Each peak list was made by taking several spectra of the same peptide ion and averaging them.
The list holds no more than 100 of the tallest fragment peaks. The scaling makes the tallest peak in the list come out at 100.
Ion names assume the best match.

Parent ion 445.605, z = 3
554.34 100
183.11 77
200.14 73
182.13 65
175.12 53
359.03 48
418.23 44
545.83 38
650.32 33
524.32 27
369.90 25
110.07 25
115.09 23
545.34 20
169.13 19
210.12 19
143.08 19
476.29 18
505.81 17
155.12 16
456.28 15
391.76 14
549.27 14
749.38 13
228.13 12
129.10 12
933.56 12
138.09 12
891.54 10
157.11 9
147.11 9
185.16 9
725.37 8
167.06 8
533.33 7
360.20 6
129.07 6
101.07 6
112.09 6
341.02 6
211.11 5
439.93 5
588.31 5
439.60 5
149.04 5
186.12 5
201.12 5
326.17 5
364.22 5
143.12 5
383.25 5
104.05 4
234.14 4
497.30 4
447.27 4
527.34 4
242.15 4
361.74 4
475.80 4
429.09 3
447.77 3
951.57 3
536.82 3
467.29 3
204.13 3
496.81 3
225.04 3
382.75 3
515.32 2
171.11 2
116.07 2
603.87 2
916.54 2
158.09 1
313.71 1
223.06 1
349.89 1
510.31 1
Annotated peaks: 175.12 is y(1) +R, 527.34 is y(4) +PVR, 391.76 is y(6)(2+) +VR, 456.28 is y(7)(2+) +E, 505.81 is y(8)(2+) +V, 554.34 is y(9)(2+) +P, 369.90 is y(9)(3+), 603.87 is y(10)(2+) +V, 228.13 is b(2) +QV, 157.11 is y(1)-18, 158.09 is y(1)-17, 510.31 is y(4)-17, 383.25 is y(6)-17(2+), 447.27 is y(7)-18(2+), 447.77 is y(7)-17(2+), 496.81 is y(8)-18(2+), 497.30 is y(8)-17(2+), 545.34 is y(9)-18(2+), 545.83 is y(9)-17(2+), 210.12 is b(2)-18, 211.11 is b(2)-17, 101.07 is a(1), 200.14 is a(2), 439.60 is parent-18(3+), 439.93 is parent-17(3+), 326.17 is int(PVE), 112.09 is immonium R-17
Possible identities:
#1 QVPVEVRPVRR: 99%
Molecular formula: C58H103N21O15 | Calculated mass: 1333.7943 Da | Bonds covered: 7 of 10 | From protein: Small ribosomal subunit protein uS7 (rpsG, P02359)

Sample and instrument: organism=Escherichia coli. Fragmentation by HCD.